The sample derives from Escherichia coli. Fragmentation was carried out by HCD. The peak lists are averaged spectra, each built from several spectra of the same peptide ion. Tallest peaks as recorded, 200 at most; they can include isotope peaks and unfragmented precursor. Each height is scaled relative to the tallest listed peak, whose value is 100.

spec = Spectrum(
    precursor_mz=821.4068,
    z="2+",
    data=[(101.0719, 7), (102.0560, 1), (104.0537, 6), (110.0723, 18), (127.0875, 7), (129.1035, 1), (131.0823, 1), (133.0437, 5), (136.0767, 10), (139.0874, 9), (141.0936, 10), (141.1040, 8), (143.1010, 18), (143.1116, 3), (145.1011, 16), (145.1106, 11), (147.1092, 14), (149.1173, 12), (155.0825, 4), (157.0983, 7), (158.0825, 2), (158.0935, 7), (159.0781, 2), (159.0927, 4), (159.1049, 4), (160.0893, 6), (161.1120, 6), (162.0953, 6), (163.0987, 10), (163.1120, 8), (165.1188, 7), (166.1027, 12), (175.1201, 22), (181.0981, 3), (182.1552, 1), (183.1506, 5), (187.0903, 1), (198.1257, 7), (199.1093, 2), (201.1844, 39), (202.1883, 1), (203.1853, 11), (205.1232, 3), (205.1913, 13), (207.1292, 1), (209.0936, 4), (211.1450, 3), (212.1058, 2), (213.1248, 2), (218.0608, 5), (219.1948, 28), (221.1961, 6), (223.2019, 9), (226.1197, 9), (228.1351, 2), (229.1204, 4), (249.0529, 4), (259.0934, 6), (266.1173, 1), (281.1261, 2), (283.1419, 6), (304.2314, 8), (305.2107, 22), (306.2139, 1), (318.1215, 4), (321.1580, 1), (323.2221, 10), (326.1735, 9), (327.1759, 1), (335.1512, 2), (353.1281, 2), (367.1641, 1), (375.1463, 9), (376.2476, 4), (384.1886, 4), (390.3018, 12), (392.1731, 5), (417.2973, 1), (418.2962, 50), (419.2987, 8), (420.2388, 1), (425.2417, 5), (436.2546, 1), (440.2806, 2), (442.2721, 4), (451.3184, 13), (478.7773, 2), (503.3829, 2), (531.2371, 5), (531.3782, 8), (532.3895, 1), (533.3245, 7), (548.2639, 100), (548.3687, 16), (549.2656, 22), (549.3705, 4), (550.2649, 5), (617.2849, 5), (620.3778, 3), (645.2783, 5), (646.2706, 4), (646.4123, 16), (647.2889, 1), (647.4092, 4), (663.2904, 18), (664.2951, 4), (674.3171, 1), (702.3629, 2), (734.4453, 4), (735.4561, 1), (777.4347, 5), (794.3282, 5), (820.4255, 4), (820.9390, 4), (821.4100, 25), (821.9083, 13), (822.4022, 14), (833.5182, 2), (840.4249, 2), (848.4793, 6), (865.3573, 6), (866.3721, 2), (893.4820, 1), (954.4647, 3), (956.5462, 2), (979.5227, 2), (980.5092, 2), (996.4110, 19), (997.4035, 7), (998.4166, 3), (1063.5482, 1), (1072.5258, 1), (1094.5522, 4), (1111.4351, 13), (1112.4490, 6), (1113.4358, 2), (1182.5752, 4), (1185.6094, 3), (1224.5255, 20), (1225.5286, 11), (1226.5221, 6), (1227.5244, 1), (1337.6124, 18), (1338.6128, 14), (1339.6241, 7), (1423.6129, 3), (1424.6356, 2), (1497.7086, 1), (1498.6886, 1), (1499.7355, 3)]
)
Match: [iTRAQ8plex]-IIDMAMN[Deamidated]GVGC[Carbamidomethyl]R, 99%
Monoisotopic mass: 1640.7991 Da; Share of listed intensity explained: 46%
Annotated peaks: 104.05 = imm M | 133.04 = imm C(cam) | 158.09 = y1-NH3 | 175.12 = y1 | 305.21 = tag ion | 306.21 = tag ion isotope | 318.12 = y2-NH3 | 335.15 = y2 | 375.15 = y3-NH3 | 390.30 = a1 | 392.17 = y3 | 418.30 = b1 | 419.30 = b1 isotope | 503.38 = a2 | 531.24 = y5-NH3 | 531.38 = b2 | 532.39 = b2 isotope | 548.26 = y5 | 549.27 = y5 isotope | 550.26 = y5 2nd isotope | 646.27 = y6-NH3 | 646.41 = b3 | 647.41 = b3 isotope | 663.29 = y6 | 664.30 = y6 isotope | 777.43 = b4 | 794.33 = y7 | 821.41 = precursor 2+ | 821.91 = precursor 2+ isotope | 822.40 = precursor 2+ 2nd isotope | 848.48 = b5 | 865.36 = y8 | 866.37 = y8 isotope | 979.52 = b6 | 996.41 = y9 | 997.40 = y9 isotope | 998.42 = y9 2nd isotope | 1094.55 = b7 | 1111.44 = y10 | 1112.45 = y10 isotope | 1113.44 = y10 2nd isotope | 1224.53 = y11 | 1225.53 = y11 isotope | 1226.52 = y11 2nd isotope | 1227.52 = y11 3rd isotope